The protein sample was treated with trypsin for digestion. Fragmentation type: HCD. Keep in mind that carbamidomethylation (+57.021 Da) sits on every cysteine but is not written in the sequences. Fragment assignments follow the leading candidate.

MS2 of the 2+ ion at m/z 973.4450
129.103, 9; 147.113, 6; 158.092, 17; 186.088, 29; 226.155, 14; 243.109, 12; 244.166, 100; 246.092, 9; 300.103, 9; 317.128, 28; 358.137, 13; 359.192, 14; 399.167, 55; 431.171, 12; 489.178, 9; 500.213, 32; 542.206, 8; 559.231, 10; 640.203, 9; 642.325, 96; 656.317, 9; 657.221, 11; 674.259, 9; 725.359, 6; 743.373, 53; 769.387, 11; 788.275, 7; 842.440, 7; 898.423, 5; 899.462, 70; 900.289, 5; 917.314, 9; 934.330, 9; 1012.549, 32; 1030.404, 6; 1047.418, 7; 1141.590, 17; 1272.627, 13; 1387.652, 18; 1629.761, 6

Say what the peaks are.
147.11,y1
244.17,y2
359.19,y3
642.33,y5
743.37,y6
842.44,y7
899.46,y8
1012.55,y9
1141.59,y10
1272.63,y11
1387.65,y12
1629.76,y14
186.09,b2
317.13,b3
431.17,b4
559.23,b5
674.26,b6
1047.42,b9
129.10,y1-H2O
226.16,y2-H2O
725.36,y6-H2O
300.10,b3-NH3
542.21,b5-NH3
788.28,b7-NH3
917.31,b8-NH3
1030.40,b9-NH3
158.09,a2
243.11,NQ internal
246.09,MN internal
358.14,NQD internal
399.17,PWD internal
489.18,MNQD internal
500.21,TPWD internal

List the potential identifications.
1) NAMNQDMEIGVTPWDPK | very high, 99%

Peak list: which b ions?
b2, b3, b4, b5, b6 and b9.

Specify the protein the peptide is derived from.
G protein-activated inward rectifier potassium channel 4 (KCNJ5, P48544), residues 7 to 23.

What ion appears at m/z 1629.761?
The peak at m/z 1629.761 is y14: the last 14 residues (NQDMEIGVTPWDPK), charge 1+.

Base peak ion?
mz=244.166; ion=y2; description=the last 2 residues (PK), charge 1+